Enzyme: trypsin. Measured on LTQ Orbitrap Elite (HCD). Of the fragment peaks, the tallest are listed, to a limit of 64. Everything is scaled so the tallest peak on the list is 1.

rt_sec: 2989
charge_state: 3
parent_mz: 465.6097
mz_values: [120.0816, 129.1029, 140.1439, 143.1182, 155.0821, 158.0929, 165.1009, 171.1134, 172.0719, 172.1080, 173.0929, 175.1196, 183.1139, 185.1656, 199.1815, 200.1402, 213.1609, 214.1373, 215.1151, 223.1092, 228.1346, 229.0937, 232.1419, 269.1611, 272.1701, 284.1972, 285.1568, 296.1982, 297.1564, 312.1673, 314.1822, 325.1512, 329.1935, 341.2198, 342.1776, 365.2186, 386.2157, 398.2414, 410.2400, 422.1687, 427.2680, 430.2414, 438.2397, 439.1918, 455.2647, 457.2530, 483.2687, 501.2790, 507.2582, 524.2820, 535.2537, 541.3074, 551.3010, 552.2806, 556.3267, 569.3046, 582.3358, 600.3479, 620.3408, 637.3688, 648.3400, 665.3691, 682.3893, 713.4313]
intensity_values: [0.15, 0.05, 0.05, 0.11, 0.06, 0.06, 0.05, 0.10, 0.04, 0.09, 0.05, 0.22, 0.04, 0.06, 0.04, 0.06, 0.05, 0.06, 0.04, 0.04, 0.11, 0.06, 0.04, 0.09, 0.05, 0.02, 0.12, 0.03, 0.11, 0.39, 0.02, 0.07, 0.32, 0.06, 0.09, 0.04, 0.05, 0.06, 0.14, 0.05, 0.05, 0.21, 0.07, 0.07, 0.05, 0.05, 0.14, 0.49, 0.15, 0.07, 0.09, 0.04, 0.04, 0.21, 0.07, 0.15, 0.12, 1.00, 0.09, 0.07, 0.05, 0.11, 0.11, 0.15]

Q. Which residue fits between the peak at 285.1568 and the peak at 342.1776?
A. For a gap of 57.0208, the match is glycine (G), with residue mass 57.0215.

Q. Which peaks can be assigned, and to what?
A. 175.1196 y1 +R, 232.1419 y2 +G, 329.1935 y3 +P, 165.1009 y3++, 430.2414 y4 +T, 501.2790 y5 +A, 600.3479 y6 +V, 713.4313 y7 +I, 171.1134 b2 +LG, 285.1568 b3 +N, 342.1776 b4 +G, 455.2647 b5 +I, 569.3046 b6 +N, 682.3893 b7 +I, 158.0929 y1-NH3, 215.1151 y2-NH3, 312.1673 y3-NH3, 483.2687 y5-H2O, 582.3358 y6-H2O, 325.1512 b4-NH3, 438.2397 b5-NH3, 552.2806 b6-NH3, 665.3691 b7-NH3, 143.1182 a2, 314.1822 a4, 427.2680 a5, 541.3074 a6, 155.0821 PG internal, 172.0719 GN internal, 173.0929 AT internal, 185.1656 IV-CO internal, 200.1402 IN-CO internal, 213.1609 IV internal, 228.1346 IN internal, 229.0937 GNG internal, 284.1972 IVA internal, 341.2198 INI internal, 398.2414 GINI internal

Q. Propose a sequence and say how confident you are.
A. LGNGINIIVATPGR (confidence 0.99)